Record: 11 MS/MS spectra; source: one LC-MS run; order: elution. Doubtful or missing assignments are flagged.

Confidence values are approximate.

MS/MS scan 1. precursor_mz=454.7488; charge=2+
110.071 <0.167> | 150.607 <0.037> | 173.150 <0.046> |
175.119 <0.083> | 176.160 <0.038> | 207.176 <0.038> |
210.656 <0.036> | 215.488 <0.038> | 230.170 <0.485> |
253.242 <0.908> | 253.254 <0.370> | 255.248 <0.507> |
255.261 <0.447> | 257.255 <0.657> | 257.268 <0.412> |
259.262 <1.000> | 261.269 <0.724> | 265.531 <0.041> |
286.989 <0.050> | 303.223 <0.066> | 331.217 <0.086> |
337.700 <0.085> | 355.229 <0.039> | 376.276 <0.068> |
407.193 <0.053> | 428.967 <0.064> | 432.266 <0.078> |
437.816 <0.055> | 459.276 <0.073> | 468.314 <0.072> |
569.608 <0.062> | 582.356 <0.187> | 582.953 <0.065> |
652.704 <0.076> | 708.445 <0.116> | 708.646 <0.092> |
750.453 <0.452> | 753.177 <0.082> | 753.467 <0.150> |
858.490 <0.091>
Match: unknown

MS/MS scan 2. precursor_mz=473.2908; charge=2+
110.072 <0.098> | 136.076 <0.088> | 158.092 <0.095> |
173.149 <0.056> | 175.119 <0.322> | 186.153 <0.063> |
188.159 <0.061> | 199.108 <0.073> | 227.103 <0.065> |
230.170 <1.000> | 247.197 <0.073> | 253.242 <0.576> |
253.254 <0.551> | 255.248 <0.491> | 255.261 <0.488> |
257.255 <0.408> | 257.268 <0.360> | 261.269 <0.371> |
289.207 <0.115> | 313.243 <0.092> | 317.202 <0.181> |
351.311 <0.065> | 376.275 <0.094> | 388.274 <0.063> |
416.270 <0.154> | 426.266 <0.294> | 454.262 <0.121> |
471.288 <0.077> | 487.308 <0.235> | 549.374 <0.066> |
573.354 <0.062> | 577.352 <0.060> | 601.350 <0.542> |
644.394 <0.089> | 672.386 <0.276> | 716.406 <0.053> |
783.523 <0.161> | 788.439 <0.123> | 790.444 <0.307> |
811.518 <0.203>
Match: (tmt)-SVANAVR, fairly high
Elemental formula: C37[13C]4H73N12[15N]O12
Bonds covered: 6 of 6
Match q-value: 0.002
Fragment matches:
110.072 <0.098> = unknown | 136.076 <0.088> = unknown | 158.092 <0.095> = y1-NH3 |
173.149 <0.056> = unknown | 175.119 <0.322> = y1 | 186.153 <0.063> = unknown |
188.159 <0.061> = unknown | 199.108 <0.073> = unknown | 227.103 <0.065> = unknown |
230.170 <1.000> = cleaved tag | 247.197 <0.073> = unknown | 253.242 <0.576> = unknown |
253.254 <0.551> = unknown | 255.248 <0.491> = unknown | 255.261 <0.488> = unknown |
257.255 <0.408> = unknown | 257.268 <0.360> = unknown | 261.269 <0.371> = unknown |
289.207 <0.115> = a1 | 313.243 <0.092> = unknown | 317.202 <0.181> = b1 |
351.311 <0.065> = unknown | 376.275 <0.094> = unknown | 388.274 <0.063> = a2 |
416.270 <0.154> = b2 | 426.266 <0.294> = unknown | 454.262 <0.121> = unknown |
471.288 <0.077> = unknown | 487.308 <0.235> = b3 | 549.374 <0.066> = unknown |
573.354 <0.062> = a4 | 577.352 <0.060> = unknown | 601.350 <0.542> = b4 |
644.394 <0.089> = a5 | 672.386 <0.276> = b5 | 716.406 <0.053> = unknown |
783.523 <0.161> = unknown | 788.439 <0.123> = unknown | 790.444 <0.307> = unknown |
811.518 <0.203> = unknown

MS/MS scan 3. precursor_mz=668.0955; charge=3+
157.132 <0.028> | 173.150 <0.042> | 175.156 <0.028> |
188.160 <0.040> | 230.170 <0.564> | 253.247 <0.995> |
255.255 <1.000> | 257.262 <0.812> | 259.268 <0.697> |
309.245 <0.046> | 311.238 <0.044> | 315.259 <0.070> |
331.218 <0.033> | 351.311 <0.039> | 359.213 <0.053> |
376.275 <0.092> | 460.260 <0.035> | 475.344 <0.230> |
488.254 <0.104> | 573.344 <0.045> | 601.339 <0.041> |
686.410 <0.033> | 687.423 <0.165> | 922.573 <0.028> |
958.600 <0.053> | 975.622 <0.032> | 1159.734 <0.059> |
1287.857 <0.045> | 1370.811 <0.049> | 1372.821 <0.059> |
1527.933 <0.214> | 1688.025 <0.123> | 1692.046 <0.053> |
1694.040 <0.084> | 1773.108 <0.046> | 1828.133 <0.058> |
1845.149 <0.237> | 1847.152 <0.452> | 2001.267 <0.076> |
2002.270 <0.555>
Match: (tmt)-EEIK(tmt)K(tmt)PDVK(tmt), fairly high
Elemental formula: C80[13C]16H164N16[15N]4O24
Bonds covered: 7 of 8
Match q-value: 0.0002
Source protein: Heat shock protein (KIW84_072960, Q8H1A6)
Organism: Pisum sativum
Fragment matches:
157.132 <0.028> = unknown | 173.150 <0.042> = unknown | 175.156 <0.028> = unknown |
188.160 <0.040> = unknown | 230.170 <0.564> = cleaved tag | 253.247 <0.995> = unknown |
255.255 <1.000> = unknown | 257.262 <0.812> = unknown | 259.268 <0.697> = unknown |
309.245 <0.046> = unknown | 311.238 <0.044> = unknown | 315.259 <0.070> = unknown |
331.218 <0.033> = a1 | 351.311 <0.039> = unknown | 359.213 <0.053> = b1 |
376.275 <0.092> = y1 | 460.260 <0.035> = a2 | 475.344 <0.230> = y2 |
488.254 <0.104> = b2 | 573.344 <0.045> = a3 | 601.339 <0.041> = b3 |
686.410 <0.033> = unknown | 687.423 <0.165> = y4 | 922.573 <0.028> = unknown |
958.600 <0.053> = b4 | 975.622 <0.032> = unknown | 1159.734 <0.059> = unknown |
1287.857 <0.045> = unknown | 1370.811 <0.049> = unknown | 1372.821 <0.059> = unknown |
1527.933 <0.214> = b7 | 1688.025 <0.123> = unknown | 1692.046 <0.053> = unknown |
1694.040 <0.084> = unknown | 1773.108 <0.046> = unknown | 1828.133 <0.058> = unknown |
1845.149 <0.237> = unknown | 1847.152 <0.452> = unknown | 2001.267 <0.076> = unknown |
2002.270 <0.555> = parent

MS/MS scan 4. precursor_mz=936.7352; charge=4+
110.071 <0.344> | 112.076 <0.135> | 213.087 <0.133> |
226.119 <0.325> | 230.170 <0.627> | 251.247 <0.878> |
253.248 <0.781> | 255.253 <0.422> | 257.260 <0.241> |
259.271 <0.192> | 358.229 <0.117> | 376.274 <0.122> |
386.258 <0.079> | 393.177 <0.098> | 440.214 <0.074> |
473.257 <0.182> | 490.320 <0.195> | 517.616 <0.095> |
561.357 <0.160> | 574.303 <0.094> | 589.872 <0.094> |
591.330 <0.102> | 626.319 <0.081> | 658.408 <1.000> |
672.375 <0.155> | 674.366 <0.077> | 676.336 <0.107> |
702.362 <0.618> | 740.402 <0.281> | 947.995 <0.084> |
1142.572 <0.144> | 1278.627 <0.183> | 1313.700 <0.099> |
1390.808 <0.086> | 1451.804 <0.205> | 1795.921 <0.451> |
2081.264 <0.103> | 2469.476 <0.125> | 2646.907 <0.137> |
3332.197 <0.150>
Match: unknown

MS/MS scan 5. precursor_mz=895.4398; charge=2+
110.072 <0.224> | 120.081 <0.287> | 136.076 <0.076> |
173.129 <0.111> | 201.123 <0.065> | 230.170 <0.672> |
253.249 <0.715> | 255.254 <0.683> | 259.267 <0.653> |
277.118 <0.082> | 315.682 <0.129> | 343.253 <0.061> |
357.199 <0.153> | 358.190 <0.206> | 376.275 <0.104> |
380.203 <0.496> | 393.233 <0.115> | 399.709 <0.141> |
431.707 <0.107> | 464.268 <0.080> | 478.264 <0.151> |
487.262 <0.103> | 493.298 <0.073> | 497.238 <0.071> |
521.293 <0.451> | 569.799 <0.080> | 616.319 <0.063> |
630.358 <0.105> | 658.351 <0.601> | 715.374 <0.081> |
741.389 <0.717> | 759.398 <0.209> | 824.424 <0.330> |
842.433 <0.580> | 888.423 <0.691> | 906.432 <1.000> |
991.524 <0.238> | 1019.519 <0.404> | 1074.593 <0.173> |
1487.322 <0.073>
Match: (tmt)-YQHTM(ox)LFEFSIE, medium
Fragment matches:
110.072 <0.224> = immonium H | 120.081 <0.287> = immonium F | 136.076 <0.076> = immonium Y |
173.129 <0.111> = int. SI-CO | 201.123 <0.065> = int. SI | 230.170 <0.672> = cleaved tag |
253.249 <0.715> = unknown | 255.254 <0.683> = unknown | 259.267 <0.653> = unknown |
277.118 <0.082> = int. FE | 315.682 <0.129> = unknown | 343.253 <0.061> = unknown |
357.199 <0.153> = unknown | 358.190 <0.206> = unknown | 376.275 <0.104> = unknown |
380.203 <0.496> = unknown | 393.233 <0.115> = b1 | 399.709 <0.141> = unknown |
431.707 <0.107> = unknown | 464.268 <0.080> = unknown | 478.264 <0.151> = unknown |
487.262 <0.103> = unknown | 493.298 <0.073> = a2 | 497.238 <0.071> = unknown |
521.293 <0.451> = b2 | 569.799 <0.080> = unknown | 616.319 <0.063> = unknown |
630.358 <0.105> = a3 | 658.351 <0.601> = b3 | 715.374 <0.081> = unknown |
741.389 <0.717> = b4-H2O | 759.398 <0.209> = b4 | 824.424 <0.330> = unknown |
842.433 <0.580> = b5-CH4SO | 888.423 <0.691> = b5-H2O | 906.432 <1.000> = b5 |
991.524 <0.238> = a6 | 1019.519 <0.404> = b6 | 1074.593 <0.173> = unknown |
1487.322 <0.073> = unknown

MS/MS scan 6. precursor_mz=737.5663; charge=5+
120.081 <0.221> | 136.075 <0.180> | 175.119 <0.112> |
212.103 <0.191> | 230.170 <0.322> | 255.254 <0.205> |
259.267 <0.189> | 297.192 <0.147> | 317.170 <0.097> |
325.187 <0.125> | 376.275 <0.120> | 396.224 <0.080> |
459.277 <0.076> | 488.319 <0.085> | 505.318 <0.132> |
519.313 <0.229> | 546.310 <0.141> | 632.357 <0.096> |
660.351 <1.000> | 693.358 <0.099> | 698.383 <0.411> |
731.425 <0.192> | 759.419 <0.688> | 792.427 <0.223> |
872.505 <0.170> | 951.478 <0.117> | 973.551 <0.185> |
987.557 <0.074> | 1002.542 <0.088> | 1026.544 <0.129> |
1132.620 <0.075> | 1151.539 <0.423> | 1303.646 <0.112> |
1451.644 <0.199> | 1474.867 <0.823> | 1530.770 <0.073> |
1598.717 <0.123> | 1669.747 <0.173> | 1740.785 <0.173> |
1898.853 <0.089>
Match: [+229.1629]-ATGSNVITPGGLASMAQSAAAFNADC[+45.9877]PREDEK[+229.1629], fairly high
Source protein: SMP domain-containing protein (KIW84_065611, A0A9D4WHP1)
Organism: Pisum sativum
Fragment matches:
120.081 <0.221> = immonium F | 136.075 <0.180> = unknown | 175.119 <0.112> = unknown |
212.103 <0.191> = int. PGG | 230.170 <0.322> = cleaved tag | 255.254 <0.205> = unknown |
259.267 <0.189> = unknown | 297.192 <0.147> = unknown | 317.170 <0.097> = unknown |
325.187 <0.125> = int. PGGL | 376.275 <0.120> = y1 | 396.224 <0.080> = int. PGGLA |
459.277 <0.076> = b3 | 488.319 <0.085> = unknown | 505.318 <0.132> = y2 |
519.313 <0.229> = unknown | 546.310 <0.141> = b4 | 632.357 <0.096> = a5 |
660.351 <1.000> = b5 | 693.358 <0.099> = unknown | 698.383 <0.411> = unknown |
731.425 <0.192> = a6 | 759.419 <0.688> = b6 | 792.427 <0.223> = unknown |
872.505 <0.170> = b7 | 951.478 <0.117> = unknown | 973.551 <0.185> = b8 |
987.557 <0.074> = unknown | 1002.542 <0.088> = y6 | 1026.544 <0.129> = unknown |
1132.620 <0.075> = unknown | 1151.539 <0.423> = y7 | 1303.646 <0.112> = unknown |
1451.644 <0.199> = y10 | 1474.867 <0.823> = unknown | 1530.770 <0.073> = unknown |
1598.717 <0.123> = y11 | 1669.747 <0.173> = y12 | 1740.785 <0.173> = y13 |
1898.853 <0.089> = y15

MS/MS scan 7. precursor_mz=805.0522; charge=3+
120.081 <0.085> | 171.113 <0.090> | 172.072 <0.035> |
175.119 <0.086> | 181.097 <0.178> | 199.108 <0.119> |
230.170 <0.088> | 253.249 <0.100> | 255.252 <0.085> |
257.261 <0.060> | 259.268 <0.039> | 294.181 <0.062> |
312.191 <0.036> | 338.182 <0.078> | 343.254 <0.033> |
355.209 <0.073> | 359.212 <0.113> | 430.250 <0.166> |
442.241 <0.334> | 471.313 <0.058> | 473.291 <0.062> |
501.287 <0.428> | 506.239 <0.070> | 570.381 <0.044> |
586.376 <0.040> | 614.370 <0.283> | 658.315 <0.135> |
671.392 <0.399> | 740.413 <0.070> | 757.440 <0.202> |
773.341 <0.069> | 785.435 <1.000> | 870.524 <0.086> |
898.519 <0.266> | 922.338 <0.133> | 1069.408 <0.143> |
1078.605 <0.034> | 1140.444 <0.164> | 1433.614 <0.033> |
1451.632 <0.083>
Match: [+229.1629]-EAALGNIPTIAFC[+45.9877]DTDSPM[+15.9949]R, fairly high
Fragment matches:
120.081 <0.085> = immonium F | 171.113 <0.090> = int. LG | 172.072 <0.035> = int. GN |
175.119 <0.086> = y1 | 181.097 <0.178> = int. PT-H2O | 199.108 <0.119> = int. PT |
230.170 <0.088> = cleaved tag | 253.249 <0.100> = unknown | 255.252 <0.085> = unknown |
257.261 <0.060> = unknown | 259.268 <0.039> = unknown | 294.181 <0.062> = int. IPT-H2O |
312.191 <0.036> = int. IPT | 338.182 <0.078> = unknown | 343.254 <0.033> = unknown |
355.209 <0.073> = y3-CH4SO | 359.212 <0.113> = b1 | 430.250 <0.166> = b2 |
442.241 <0.334> = y4-CH4SO | 471.313 <0.058> = unknown | 473.291 <0.062> = a3 |
501.287 <0.428> = b3 | 506.239 <0.070> = y4 | 570.381 <0.044> = unknown |
586.376 <0.040> = a4 | 614.370 <0.283> = b4 | 658.315 <0.135> = y6-CH4SO |
671.392 <0.399> = b5 | 740.413 <0.070> = unknown | 757.440 <0.202> = a6 |
773.341 <0.069> = y7-CH4SO | 785.435 <1.000> = b6 | 870.524 <0.086> = a7 |
898.519 <0.266> = b7 | 922.338 <0.133> = y8-CH4SO | 1069.408 <0.143> = y9-CH4SO |
1078.605 <0.034> = b9-H2O | 1140.444 <0.164> = y10-CH4SO | 1433.614 <0.033> = unknown |
1451.632 <0.083> = y13-CH4SO

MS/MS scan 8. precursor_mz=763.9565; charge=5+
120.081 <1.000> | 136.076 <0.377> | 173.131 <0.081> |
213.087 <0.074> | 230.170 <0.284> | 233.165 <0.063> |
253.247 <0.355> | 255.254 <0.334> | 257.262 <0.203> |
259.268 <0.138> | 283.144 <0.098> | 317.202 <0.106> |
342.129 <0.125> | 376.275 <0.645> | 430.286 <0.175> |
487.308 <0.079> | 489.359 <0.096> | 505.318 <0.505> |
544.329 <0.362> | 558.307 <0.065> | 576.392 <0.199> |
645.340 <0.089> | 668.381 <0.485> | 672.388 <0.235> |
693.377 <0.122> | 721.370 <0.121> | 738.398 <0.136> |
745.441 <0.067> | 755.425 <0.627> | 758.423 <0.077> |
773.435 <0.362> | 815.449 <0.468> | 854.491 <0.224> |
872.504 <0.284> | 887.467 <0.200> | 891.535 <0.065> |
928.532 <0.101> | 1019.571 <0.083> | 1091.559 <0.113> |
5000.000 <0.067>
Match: [+229.1629]-SLNQTVFGSYGVDC[+45.9877]SFDTDNDEAFIFYEK[+229.1629], fairly high
Source protein: Albumin-2 (P08688)
Organism: Pisum sativum
Fragment matches:
120.081 <1.000> = immonium F | 136.076 <0.377> = immonium Y | 173.131 <0.081> = unknown |
213.087 <0.074> = unknown | 230.170 <0.284> = cleaved tag | 233.165 <0.063> = unknown |
253.247 <0.355> = unknown | 255.254 <0.334> = unknown | 257.262 <0.203> = unknown |
259.268 <0.138> = unknown | 283.144 <0.098> = unknown | 317.202 <0.106> = b1 |
342.129 <0.125> = unknown | 376.275 <0.645> = y1 | 430.286 <0.175> = b2 |
487.308 <0.079> = y2-H2O | 489.359 <0.096> = unknown | 505.318 <0.505> = y2 |
544.329 <0.362> = b3 | 558.307 <0.065> = unknown | 576.392 <0.199> = unknown |
645.340 <0.089> = unknown | 668.381 <0.485> = y3 | 672.388 <0.235> = b4 |
693.377 <0.122> = unknown | 721.370 <0.121> = unknown | 738.398 <0.136> = unknown |
745.441 <0.067> = a5 | 755.425 <0.627> = b5-H2O | 758.423 <0.077> = unknown |
773.435 <0.362> = b5 | 815.449 <0.468> = y4 | 854.491 <0.224> = b6-H2O |
872.504 <0.284> = b6 | 887.467 <0.200> = unknown | 891.535 <0.065> = unknown |
928.532 <0.101> = y5 | 1019.571 <0.083> = b7 | 1091.559 <0.113> = unknown |
5000.000 <0.067> = unknown

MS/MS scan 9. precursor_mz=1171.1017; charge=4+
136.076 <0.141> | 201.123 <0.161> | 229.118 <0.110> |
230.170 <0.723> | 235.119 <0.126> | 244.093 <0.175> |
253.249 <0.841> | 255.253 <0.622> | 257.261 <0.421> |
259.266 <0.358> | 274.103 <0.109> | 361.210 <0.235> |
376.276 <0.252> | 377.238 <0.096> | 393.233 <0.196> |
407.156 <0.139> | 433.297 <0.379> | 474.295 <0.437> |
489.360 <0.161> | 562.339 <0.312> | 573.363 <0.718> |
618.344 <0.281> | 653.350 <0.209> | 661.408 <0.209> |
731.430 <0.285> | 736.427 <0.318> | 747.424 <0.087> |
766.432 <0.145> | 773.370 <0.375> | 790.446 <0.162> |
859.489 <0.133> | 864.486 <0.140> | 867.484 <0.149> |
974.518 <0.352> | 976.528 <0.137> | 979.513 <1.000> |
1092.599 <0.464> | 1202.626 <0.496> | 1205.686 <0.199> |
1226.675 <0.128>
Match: (tmt)-MLVYQDLLTGDELLSDSYPYK(tmt)EIENGM(ox)LWEVEGK(tmt), fairly high
Elemental formula: C203[13C]12H333N42[15N]3O66S2
Bonds covered: 14 of 33
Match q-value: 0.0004
Source protein: Translationally-controlled tumor protein homolog (TCTP, P50906)
Organism: Pisum sativum
Fragment matches:
136.076 <0.141> = immonium Y | 201.123 <0.161> = int. LS | 229.118 <0.110> = int. DL |
230.170 <0.723> = cleaved tag | 235.119 <0.126> = unknown | 244.093 <0.175> = int. QD |
253.249 <0.841> = unknown | 255.253 <0.622> = unknown | 257.261 <0.421> = unknown |
259.266 <0.358> = unknown | 274.103 <0.109> = int. TGD | 361.210 <0.235> = b1 |
376.276 <0.252> = y1 | 377.238 <0.096> = unknown | 393.233 <0.196> = unknown |
407.156 <0.139> = int. YQD | 433.297 <0.379> = y2 | 474.295 <0.437> = b2 |
489.360 <0.161> = unknown | 562.339 <0.312> = y3 | 573.363 <0.718> = b3 |
618.344 <0.281> = unknown | 653.350 <0.209> = unknown | 661.408 <0.209> = y4 |
731.430 <0.285> = unknown | 736.427 <0.318> = b4 | 747.424 <0.087> = int. PYK(tmt)E |
766.432 <0.145> = unknown | 773.370 <0.375> = unknown | 790.446 <0.162> = y5 |
859.489 <0.133> = unknown | 864.486 <0.140> = b5 | 867.484 <0.149> = unknown |
974.518 <0.352> = unknown | 976.528 <0.137> = y6 | 979.513 <1.000> = b6 |
1092.599 <0.464> = b7 | 1202.626 <0.496> = unknown | 1205.686 <0.199> = b8 |
1226.675 <0.128> = unknown

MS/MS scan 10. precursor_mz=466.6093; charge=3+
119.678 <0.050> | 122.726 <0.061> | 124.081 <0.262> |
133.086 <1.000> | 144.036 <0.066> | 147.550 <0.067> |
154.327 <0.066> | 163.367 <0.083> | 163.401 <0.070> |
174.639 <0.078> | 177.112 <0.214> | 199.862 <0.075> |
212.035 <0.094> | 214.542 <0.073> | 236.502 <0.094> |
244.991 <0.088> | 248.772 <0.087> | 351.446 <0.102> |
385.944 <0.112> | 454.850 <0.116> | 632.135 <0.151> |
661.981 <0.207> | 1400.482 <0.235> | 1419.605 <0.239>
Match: none found

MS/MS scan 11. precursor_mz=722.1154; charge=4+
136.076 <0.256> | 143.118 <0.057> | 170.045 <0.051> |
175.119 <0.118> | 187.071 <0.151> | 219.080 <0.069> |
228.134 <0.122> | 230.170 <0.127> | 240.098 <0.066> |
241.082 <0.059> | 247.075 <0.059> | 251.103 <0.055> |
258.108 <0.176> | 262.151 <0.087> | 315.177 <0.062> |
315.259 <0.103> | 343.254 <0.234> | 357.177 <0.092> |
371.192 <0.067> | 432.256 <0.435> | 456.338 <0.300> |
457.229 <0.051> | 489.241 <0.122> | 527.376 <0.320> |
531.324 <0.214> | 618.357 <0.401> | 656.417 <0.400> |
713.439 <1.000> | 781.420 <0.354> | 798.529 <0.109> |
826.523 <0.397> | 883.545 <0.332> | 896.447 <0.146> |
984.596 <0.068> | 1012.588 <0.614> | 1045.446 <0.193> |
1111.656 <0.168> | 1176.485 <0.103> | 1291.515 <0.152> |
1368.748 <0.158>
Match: [+229.1629]-ILAEGIGEVQEIIDMC[+45.9877]DYSVGLSR, fairly high
Fragment matches:
136.076 <0.256> = immonium Y | 143.118 <0.057> = unknown | 170.045 <0.051> = unknown |
175.119 <0.118> = y1 | 187.071 <0.151> = int. EG | 219.080 <0.069> = int. DM-CO |
228.134 <0.122> = int. VQ | 230.170 <0.127> = cleaved tag | 240.098 <0.066> = int. QE-H2O |
241.082 <0.059> = unknown | 247.075 <0.059> = int. DM | 251.103 <0.055> = int. YS |
258.108 <0.176> = int. QE | 262.151 <0.087> = y2 | 315.177 <0.062> = unknown |
315.259 <0.103> = a1 | 343.254 <0.234> = b1 | 357.177 <0.092> = int. EVQ |
371.192 <0.067> = int. QEI | 432.256 <0.435> = y4 | 456.338 <0.300> = b2 |
457.229 <0.051> = unknown | 489.241 <0.122> = unknown | 527.376 <0.320> = b3 |
531.324 <0.214> = y5 | 618.357 <0.401> = y6 | 656.417 <0.400> = b4 |
713.439 <1.000> = b5 | 781.420 <0.354> = y7 | 798.529 <0.109> = a6 |
826.523 <0.397> = b6 | 883.545 <0.332> = b7 | 896.447 <0.146> = y8 |
984.596 <0.068> = a8 | 1012.588 <0.614> = b8 | 1045.446 <0.193> = y9 |
1111.656 <0.168> = b9 | 1176.485 <0.103> = y10 | 1291.515 <0.152> = y11 |
1368.748 <0.158> = b11

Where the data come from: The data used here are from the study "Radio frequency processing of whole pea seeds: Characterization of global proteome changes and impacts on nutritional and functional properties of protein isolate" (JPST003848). The sample is from Lathyrus oleraceus subsp. oleraceus. Conditions of this sample: material: seed protein isolate. Digestion: trypsin. The spectra were recorded on Q Exactive.